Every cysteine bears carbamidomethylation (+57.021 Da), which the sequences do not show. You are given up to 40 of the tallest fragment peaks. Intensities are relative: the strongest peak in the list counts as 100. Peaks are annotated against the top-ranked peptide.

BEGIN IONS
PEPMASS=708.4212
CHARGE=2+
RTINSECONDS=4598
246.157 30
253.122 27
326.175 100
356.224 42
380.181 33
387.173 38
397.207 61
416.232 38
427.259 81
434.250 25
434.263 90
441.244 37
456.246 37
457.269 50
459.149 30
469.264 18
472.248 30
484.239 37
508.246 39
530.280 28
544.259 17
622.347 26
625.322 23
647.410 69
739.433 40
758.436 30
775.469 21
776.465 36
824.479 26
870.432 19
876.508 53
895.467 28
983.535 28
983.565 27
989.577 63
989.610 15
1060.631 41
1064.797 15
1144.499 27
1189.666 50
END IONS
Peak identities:
434.263 → y4
775.469 → y7
876.508 → y8
989.577 → y9
1060.631 → y10
1189.666 → y11
356.224 → b3
427.259 → b4
758.436 → y7-NH3
Leading candidate: LIEALTEVLSSIK [near certain]
PTMs: none; Formula: C64H114N14O21; Monoisotopic mass: 1414.8283 Da; Precursor mass error: -0.3 ppm; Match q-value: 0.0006; Protein match: Mitochondrial NADH:ubiquinone oxidoreductase 18 kDa subunit (CHLRE_13g568800v5, Q6UKY3); Precursor neutral mass: 1414.828 Da

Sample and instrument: organism=Chlamydomonas reinhardtii. Sample conditions: material: purified mitochondria; extract: immunoprecipitation eluate. Digestion was done with trypsin. The instrument used was Q Exactive.